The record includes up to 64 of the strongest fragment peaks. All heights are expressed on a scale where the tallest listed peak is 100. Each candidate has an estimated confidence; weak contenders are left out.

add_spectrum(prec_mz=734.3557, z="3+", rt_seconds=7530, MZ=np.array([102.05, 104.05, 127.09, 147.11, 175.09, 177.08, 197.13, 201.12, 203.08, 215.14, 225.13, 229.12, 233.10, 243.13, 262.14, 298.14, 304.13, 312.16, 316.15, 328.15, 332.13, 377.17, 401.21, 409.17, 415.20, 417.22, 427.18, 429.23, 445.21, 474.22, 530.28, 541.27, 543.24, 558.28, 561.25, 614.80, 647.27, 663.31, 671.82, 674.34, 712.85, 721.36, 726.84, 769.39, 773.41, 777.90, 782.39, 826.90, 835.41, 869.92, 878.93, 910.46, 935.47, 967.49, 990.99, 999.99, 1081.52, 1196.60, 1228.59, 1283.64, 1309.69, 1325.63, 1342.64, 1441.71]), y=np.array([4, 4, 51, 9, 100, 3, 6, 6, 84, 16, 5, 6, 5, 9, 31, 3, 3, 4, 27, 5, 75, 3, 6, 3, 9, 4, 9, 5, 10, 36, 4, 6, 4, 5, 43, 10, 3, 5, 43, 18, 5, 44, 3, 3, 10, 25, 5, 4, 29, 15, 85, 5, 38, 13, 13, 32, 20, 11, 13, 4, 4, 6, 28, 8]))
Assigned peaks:
* 147.11 = y1
* 262.14 = y2
* 377.17 = y3
* 474.22 = y4
* 561.25 = y5
* 674.34 = y6
* 773.41 = y7
* 910.46 = y8
* 967.49 = y9
* 1081.52 = y10
* 541.27 = y10^2+
* 1228.59 = y11
* 614.80 = y11^2+
* 1342.64 = y12
* 671.82 = y12^2+
* 1441.71 = y13
* 721.36 = y13^2+
* 777.90 = y14^2+
* 835.41 = y15^2+
* 878.93 = y16^2+
* 935.47 = y17^2+
* 999.99 = y18^2+
* 203.08 = b2
* 332.13 = b3
* 445.21 = b4
* 647.27 = b6
* 543.24 = y5-H2O
* 663.31 = y12-NH3^2+
* 712.85 = y13-NH3^2+
* 769.39 = y14-NH3^2+
* 826.90 = y15-NH3^2+
* 869.92 = y16-H2O^2+
* 990.99 = y18-H2O^2+
* 175.09 = a2
* 304.13 = a3
* 417.22 = a4
* 215.14 = int EL-CO
* 229.12 = int DL
* 243.13 = int EL
* 298.14 = int LSD-H2O
* 316.15 = int LSD
* 429.23 = int LSDL
* 102.05 = immonium E
* 104.05 = immonium M
Ranked matches: {"AMELSDLVNFNGHVISPDDK": 0.99}
PTMs: none
Formula: C95H149N25O33S
Error: -0.8 ppm
Bonds covered: 18 of 19
Protein: Apyrase-2 (apy-2, G4WZX8)
Protein positions: 114-133
Species: Heligmosomoides polygyrus

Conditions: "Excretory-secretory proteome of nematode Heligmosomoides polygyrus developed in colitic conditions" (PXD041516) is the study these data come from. The sample material stems from Heligmosomoides polygyrus bakeri. Experimental condition: material: excretory-secretory products; time: L4 stage (6 days post infection). Proteins were cut into peptides with trypsin. Instrument: LTQ Orbitrap Elite.